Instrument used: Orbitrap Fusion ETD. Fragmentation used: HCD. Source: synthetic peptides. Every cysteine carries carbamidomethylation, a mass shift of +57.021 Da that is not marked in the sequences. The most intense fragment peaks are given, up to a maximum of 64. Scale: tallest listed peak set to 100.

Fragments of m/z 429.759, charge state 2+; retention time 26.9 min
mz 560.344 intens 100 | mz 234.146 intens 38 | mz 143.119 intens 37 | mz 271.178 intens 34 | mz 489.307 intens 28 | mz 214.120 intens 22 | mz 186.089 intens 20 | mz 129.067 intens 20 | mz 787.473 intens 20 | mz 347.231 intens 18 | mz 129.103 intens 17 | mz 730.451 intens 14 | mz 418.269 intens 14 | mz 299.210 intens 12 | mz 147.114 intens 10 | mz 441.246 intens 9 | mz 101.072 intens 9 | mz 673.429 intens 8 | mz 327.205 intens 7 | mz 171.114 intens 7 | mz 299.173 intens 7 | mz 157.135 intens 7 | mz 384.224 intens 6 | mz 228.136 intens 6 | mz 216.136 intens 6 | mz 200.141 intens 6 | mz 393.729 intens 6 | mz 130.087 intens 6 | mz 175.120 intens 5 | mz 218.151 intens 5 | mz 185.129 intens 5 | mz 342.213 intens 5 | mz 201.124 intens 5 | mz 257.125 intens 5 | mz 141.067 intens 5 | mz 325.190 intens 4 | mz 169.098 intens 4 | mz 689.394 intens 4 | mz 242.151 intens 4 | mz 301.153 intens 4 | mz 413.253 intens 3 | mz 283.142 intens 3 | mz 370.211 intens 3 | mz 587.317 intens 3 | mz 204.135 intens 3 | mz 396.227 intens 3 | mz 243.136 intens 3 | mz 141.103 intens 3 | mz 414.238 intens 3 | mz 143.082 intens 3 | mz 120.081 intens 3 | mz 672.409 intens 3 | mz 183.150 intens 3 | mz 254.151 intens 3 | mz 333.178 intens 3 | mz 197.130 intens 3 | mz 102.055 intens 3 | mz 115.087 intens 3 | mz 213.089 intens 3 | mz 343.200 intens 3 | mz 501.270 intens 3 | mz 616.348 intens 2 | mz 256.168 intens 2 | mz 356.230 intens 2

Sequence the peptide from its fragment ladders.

The 2+ precursor ion, m/z 429.759, has neutral mass 857.503 Da.

y-ion ladder, read starting at the C-terminus, from H2O plus a proton (19.018):
y1 147.114: +128.096 = K
y2 234.146: +87.032 = S
y3 347.231: +113.085 = L/I
y4 418.269: +71.038 = A
y5 489.307: +71.038 = A
y6 560.344: +71.037 = A
y7 673.429: +113.085 = L/I
y8 730.451: +57.022 = G
y9 787.473: +57.022 = G
Remaining mass between the last y ion and MH+: 71.04 = A

From the N-terminus, the b series, with one proton (1.007) as its origin:
b? 129.067: +128.060 = a gap consistent with Q, or A + G
b? 186.089: +57.022 = G
b? 299.173: +113.084 = L/I
b? 370.211: +71.038 = A
b? 441.246: +71.035 = A

matched_peptide = AGGIAAAISK; calculated_mass = 857.497 Da. These steps cannot tell L from I.

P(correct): 99%
Ion assignments:
y1: 147.114
y2: 234.146
y3: 347.231
y4: 418.269
y5: 489.307
y6: 560.344
y7: 673.429
y8: 730.451
y9: 787.473
b2: 129.067
b3: 186.089
b4: 299.173
b5: 370.211
b6: 441.246
y1-H2O: 129.103
y1-NH3: 130.087
y2-H2O: 216.136
a2: 101.072
a4: 271.178
a5: 342.213
a6: 413.253
AA-CO internal: 115.087
AA internal: 143.082
GI-CO internal: 143.119
IA-CO internal: 157.135
GI internal: 171.114
IA internal: 185.129
IS internal: 201.124
AAA internal: 214.120
GGI internal: 228.136
GIA internal: 242.151
IAA internal: 256.168
IAAA internal: 327.205
AAIS internal: 343.200